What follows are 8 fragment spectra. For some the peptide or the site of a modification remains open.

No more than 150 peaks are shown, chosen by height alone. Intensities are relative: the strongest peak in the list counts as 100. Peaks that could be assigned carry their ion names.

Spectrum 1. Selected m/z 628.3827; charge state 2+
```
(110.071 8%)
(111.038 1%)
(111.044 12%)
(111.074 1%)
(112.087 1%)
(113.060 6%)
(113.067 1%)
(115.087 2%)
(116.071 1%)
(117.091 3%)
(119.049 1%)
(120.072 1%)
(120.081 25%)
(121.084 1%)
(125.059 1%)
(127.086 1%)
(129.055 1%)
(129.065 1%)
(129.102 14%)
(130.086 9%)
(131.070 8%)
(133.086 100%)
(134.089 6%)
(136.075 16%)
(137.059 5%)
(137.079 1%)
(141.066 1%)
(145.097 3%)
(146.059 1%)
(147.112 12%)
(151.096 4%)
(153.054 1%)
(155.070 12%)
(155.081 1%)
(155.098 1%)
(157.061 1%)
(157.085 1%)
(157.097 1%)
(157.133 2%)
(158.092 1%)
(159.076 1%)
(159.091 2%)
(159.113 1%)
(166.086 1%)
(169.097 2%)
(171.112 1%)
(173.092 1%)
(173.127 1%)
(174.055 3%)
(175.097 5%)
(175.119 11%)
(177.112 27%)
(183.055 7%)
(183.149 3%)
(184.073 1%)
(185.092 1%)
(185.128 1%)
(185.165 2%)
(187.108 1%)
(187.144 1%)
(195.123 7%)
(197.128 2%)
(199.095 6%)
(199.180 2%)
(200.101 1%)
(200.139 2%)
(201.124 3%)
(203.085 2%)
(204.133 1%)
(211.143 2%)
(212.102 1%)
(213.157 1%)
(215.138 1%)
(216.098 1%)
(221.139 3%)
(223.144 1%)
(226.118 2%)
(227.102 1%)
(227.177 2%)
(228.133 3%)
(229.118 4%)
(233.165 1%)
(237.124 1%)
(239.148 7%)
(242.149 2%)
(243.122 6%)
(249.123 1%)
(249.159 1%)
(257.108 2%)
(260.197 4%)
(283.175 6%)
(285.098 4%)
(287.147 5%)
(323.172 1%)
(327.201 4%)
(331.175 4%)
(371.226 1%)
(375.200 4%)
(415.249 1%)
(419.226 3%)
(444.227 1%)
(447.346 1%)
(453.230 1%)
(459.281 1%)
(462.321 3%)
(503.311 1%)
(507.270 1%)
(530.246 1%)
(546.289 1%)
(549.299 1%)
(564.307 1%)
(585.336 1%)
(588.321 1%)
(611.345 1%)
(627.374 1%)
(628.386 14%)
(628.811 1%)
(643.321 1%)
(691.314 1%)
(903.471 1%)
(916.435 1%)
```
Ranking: unidentified

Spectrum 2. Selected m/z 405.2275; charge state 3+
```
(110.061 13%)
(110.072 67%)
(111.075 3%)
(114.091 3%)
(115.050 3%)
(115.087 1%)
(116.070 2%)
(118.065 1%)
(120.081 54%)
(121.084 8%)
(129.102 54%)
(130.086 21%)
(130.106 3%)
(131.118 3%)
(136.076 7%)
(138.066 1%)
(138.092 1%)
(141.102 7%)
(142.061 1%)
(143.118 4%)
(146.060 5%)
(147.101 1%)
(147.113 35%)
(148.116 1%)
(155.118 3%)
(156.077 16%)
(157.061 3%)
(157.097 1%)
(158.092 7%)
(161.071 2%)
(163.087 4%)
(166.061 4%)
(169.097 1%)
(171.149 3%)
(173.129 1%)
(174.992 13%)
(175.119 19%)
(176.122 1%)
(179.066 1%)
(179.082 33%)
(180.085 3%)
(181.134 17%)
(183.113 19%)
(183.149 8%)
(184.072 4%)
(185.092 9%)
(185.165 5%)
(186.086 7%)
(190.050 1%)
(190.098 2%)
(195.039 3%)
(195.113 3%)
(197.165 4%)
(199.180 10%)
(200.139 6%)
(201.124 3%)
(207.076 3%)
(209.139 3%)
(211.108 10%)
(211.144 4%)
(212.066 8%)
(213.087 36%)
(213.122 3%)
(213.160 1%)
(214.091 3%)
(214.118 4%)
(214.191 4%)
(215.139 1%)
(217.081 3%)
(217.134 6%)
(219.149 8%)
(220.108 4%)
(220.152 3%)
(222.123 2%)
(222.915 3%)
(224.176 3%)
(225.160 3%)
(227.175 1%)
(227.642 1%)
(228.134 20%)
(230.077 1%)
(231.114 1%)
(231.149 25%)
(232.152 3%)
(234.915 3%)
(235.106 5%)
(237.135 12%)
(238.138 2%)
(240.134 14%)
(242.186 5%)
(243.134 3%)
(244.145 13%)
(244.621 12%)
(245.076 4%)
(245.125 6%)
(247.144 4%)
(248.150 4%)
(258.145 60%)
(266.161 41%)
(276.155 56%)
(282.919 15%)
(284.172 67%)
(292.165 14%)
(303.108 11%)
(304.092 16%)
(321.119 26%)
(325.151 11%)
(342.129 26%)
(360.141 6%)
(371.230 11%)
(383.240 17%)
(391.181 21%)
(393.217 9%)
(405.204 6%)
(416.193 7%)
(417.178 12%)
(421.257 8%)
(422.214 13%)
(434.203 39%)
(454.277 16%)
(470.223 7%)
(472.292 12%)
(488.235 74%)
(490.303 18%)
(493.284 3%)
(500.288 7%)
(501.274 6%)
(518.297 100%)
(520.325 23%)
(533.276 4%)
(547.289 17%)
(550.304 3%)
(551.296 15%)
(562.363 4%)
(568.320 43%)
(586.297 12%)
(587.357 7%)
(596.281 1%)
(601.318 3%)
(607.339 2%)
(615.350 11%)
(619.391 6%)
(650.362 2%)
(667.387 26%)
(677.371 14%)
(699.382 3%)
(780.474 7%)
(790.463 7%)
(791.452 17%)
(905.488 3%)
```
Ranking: unassigned

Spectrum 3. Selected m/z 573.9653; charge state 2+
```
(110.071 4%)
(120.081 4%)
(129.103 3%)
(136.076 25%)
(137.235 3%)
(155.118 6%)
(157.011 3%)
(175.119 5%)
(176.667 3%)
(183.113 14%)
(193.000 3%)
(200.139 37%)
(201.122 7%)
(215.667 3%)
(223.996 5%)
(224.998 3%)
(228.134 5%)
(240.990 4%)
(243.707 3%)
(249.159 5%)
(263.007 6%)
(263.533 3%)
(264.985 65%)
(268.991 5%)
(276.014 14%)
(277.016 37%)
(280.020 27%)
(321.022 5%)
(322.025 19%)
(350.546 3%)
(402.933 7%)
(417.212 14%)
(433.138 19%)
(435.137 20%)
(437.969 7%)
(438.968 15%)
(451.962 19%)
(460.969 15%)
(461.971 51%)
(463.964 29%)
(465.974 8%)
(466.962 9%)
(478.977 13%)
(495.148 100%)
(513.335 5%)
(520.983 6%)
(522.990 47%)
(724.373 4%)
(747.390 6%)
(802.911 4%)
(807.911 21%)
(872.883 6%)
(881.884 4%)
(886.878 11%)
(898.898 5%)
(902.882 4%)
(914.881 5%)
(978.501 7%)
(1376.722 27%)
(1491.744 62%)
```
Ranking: none found

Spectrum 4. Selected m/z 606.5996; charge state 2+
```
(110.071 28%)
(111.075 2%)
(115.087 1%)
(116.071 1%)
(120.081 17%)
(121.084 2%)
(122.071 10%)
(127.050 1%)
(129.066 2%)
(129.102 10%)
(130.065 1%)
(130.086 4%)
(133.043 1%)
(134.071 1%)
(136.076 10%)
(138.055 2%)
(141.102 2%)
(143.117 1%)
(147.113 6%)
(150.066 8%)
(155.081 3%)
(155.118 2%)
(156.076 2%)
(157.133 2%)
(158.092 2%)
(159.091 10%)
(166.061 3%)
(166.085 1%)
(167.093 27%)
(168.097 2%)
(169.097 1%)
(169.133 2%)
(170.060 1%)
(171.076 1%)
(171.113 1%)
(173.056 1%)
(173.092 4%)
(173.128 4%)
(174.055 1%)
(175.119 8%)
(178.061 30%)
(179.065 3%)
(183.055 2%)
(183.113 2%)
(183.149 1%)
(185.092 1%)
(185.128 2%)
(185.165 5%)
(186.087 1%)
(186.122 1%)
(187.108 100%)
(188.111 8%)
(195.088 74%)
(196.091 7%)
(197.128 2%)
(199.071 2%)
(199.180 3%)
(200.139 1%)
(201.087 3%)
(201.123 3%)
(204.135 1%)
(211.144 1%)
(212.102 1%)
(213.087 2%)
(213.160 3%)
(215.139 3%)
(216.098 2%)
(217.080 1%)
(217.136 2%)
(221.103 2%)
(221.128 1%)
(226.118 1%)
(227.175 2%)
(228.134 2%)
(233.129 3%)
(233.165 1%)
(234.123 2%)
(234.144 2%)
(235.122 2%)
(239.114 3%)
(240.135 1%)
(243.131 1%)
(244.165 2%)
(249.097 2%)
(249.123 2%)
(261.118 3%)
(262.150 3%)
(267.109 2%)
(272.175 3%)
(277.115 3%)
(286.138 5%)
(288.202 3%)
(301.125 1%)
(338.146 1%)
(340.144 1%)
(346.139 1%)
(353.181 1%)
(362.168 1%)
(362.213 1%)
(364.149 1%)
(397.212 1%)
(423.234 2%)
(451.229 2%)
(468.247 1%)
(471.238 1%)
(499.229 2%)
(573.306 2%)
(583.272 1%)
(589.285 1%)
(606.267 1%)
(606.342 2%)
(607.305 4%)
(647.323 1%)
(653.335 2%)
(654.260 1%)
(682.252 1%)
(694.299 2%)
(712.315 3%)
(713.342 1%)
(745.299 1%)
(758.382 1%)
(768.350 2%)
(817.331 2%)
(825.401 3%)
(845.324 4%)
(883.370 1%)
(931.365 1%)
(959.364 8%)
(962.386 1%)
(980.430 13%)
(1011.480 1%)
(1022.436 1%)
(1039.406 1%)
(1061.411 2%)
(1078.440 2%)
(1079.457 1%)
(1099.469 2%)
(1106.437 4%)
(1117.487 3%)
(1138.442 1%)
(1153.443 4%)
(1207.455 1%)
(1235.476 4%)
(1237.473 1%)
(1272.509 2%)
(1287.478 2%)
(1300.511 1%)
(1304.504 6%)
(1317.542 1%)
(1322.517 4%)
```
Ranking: unassigned

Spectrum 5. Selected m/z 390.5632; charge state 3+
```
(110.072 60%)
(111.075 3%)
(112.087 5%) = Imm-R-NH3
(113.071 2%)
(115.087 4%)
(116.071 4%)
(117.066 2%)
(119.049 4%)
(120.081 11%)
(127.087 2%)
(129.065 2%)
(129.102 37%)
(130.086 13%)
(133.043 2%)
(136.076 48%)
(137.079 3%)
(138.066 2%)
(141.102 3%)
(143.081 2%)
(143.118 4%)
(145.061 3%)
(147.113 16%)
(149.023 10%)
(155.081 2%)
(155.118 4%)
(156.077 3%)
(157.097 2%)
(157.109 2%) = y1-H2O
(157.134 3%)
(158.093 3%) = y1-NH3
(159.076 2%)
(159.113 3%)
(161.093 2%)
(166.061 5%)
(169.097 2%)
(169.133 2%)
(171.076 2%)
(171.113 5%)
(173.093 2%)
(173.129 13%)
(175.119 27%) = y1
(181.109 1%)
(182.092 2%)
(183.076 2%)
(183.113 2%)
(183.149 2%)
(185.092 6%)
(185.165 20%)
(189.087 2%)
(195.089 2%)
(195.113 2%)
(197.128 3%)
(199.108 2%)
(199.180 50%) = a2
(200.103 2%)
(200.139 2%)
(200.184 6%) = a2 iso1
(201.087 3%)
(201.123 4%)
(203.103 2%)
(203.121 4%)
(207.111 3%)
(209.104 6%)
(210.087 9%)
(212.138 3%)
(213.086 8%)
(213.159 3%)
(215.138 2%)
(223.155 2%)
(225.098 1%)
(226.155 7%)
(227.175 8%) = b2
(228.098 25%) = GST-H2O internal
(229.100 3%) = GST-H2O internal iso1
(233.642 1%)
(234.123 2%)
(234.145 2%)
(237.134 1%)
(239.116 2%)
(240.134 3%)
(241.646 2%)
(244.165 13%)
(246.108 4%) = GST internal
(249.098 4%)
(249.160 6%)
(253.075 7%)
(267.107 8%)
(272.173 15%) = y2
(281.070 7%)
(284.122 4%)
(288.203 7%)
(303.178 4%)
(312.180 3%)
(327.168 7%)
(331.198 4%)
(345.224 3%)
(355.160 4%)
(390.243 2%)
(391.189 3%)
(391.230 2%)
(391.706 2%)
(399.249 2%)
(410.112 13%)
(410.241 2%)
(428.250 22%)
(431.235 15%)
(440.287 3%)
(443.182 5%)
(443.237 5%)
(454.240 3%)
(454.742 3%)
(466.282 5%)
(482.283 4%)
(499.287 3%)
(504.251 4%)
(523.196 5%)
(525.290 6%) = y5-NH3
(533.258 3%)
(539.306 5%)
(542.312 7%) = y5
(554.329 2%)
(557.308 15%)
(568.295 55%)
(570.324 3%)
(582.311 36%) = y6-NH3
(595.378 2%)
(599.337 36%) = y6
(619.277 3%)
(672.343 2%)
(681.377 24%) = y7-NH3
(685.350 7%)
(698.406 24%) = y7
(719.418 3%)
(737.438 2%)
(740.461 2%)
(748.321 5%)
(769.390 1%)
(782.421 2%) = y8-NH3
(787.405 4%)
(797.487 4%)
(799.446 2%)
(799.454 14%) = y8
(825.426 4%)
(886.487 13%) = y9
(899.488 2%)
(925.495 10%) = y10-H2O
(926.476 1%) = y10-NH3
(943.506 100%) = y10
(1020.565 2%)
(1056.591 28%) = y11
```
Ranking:
* LLGSTVGGGRPR, probability 0.99
Chemical formula: C49H88N18O15 | Intensity explained: 38%

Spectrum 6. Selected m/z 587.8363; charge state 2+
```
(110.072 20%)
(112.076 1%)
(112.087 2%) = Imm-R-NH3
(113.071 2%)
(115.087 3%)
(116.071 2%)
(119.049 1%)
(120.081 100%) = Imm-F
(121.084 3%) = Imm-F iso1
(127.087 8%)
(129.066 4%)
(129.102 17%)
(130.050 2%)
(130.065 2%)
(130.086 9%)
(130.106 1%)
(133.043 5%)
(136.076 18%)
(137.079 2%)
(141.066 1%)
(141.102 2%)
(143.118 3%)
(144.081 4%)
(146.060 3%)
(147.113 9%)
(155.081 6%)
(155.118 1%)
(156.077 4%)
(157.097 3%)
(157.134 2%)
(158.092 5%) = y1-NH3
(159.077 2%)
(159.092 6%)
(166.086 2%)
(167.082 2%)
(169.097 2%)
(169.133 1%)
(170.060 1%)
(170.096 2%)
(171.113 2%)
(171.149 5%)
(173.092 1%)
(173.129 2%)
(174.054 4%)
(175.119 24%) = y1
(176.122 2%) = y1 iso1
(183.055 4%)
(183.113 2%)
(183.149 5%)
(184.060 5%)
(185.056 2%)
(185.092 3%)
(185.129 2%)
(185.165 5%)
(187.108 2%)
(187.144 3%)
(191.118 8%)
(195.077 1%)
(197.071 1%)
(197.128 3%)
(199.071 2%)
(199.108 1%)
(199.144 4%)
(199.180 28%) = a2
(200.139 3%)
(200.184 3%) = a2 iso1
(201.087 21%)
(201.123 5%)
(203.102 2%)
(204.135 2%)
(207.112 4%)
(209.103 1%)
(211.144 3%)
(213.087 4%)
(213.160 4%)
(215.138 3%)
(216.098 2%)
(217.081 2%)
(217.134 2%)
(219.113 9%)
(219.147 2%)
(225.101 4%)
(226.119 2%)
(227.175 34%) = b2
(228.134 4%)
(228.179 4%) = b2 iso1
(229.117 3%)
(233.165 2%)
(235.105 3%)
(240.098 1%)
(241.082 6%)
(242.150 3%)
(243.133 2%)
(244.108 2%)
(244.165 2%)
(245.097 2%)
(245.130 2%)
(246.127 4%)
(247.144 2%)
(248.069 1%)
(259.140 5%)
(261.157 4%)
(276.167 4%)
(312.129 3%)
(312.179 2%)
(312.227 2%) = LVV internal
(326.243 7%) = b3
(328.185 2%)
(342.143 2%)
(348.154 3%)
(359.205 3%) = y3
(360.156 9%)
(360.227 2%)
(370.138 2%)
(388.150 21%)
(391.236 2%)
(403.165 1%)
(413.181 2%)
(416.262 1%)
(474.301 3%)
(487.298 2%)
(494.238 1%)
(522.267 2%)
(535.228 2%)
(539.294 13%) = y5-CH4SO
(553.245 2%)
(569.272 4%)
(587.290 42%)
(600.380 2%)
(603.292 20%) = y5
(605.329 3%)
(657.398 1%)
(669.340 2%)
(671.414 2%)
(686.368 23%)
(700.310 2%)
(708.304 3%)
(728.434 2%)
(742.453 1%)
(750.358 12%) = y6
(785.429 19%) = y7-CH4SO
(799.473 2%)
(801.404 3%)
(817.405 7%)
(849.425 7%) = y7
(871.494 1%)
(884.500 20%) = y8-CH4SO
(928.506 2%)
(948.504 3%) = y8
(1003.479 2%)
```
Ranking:
* ILVVFPM[+15.9949]PSR, probability 0.85
* another sequence or form, probability 0.15
Chemical formula: C55H91N13O13S | Intensity explained: 38%

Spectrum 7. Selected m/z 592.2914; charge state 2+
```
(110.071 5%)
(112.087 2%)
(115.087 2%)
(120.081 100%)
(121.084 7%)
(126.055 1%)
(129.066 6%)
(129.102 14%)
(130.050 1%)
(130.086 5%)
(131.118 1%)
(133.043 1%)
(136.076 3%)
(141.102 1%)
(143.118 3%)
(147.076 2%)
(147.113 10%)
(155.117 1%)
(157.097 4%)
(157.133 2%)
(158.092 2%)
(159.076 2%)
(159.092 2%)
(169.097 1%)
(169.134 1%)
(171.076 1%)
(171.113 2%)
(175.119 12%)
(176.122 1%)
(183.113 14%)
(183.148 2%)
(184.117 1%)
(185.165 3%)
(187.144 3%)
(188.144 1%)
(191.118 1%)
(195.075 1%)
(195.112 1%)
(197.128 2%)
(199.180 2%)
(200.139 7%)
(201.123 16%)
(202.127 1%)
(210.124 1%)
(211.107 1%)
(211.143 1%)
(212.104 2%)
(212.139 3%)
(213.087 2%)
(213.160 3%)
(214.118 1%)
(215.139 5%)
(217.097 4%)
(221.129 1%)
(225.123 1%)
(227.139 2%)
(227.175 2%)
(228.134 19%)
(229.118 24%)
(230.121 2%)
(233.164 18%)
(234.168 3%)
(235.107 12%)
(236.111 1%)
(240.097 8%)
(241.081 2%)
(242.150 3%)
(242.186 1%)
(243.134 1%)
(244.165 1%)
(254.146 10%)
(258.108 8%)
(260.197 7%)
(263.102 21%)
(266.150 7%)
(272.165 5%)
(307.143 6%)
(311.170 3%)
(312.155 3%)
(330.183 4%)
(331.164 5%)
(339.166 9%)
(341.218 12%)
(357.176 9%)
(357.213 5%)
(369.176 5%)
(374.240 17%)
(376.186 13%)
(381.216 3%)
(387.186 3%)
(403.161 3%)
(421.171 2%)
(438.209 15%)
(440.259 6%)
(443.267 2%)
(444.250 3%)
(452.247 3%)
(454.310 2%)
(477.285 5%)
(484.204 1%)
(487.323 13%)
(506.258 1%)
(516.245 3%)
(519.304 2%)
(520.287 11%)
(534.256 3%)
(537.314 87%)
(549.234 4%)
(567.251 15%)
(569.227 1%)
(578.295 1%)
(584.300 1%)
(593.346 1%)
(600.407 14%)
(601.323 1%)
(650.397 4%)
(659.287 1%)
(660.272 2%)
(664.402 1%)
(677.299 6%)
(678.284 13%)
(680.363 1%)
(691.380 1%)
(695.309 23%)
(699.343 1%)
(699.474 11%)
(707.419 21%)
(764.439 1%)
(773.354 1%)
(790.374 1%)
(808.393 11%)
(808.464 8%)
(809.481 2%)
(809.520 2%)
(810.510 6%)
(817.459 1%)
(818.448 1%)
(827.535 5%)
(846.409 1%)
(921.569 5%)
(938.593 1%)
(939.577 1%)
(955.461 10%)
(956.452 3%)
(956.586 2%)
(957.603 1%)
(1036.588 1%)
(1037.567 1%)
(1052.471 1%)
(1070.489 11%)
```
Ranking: unknown

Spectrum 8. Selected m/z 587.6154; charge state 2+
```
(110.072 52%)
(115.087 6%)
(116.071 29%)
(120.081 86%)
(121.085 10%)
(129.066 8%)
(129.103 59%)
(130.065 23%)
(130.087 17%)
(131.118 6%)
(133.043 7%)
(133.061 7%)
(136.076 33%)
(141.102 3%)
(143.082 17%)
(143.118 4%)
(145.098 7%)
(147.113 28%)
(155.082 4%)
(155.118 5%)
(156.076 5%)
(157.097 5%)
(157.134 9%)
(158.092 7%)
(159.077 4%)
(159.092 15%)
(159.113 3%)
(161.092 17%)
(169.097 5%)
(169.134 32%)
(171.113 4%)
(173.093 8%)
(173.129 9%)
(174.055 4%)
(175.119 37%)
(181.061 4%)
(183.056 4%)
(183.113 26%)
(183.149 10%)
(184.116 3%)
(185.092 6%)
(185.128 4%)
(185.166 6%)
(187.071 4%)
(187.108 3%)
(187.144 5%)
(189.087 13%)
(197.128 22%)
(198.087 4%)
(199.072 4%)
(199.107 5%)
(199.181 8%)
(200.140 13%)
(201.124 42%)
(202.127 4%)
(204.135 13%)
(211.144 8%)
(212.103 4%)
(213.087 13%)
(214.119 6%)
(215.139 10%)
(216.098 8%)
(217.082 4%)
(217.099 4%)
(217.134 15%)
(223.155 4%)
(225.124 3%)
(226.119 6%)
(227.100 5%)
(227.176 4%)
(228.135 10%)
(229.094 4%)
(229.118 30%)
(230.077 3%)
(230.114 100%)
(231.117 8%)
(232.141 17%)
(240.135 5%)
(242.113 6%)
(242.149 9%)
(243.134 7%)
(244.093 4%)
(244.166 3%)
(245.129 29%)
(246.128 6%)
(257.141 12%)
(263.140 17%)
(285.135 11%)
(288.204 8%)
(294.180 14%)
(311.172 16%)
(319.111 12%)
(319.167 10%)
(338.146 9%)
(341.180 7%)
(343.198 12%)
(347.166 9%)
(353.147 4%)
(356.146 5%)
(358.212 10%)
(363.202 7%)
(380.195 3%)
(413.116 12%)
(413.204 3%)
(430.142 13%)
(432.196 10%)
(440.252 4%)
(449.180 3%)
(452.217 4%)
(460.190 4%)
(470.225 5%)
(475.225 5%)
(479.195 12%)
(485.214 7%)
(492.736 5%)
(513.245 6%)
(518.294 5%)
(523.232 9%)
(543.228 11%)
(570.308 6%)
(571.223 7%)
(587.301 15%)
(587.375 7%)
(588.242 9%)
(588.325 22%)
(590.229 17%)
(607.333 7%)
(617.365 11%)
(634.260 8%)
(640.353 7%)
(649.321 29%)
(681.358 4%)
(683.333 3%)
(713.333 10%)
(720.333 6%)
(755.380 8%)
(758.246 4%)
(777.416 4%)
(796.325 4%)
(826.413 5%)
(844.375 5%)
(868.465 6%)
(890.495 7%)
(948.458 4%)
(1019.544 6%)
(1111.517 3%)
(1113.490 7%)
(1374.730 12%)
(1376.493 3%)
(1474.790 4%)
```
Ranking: not identified

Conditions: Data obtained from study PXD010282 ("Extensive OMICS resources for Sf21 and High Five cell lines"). Species listed for the study: Spodoptera frugiperda and Trichoplusia ni. Enzyme: trypsin. Multiply charged fragments may be listed at their singly charged m/z, since the data were charge-deconvoluted.